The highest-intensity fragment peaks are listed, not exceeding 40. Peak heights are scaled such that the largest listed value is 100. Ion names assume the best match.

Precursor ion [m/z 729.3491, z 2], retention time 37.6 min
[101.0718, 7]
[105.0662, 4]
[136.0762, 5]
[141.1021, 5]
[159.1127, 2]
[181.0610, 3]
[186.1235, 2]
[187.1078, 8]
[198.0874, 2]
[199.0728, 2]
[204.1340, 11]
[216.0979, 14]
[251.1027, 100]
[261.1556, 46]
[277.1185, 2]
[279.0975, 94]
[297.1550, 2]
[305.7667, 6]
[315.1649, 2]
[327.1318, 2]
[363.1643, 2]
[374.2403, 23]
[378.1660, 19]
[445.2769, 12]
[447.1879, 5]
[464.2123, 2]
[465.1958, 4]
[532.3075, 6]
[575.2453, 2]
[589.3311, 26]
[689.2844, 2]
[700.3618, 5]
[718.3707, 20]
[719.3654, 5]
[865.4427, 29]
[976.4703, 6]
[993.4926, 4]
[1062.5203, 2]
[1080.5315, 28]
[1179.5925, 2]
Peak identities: -
Assignment: no confident match

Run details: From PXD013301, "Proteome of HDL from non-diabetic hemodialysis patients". The sample was sourced from Homo sapiens. Sample details: material: HDL from plasma; clinical group: healthy control (potential kidney donor). The peptides result from digestion with trypsin. Data acquired on Q Exactive.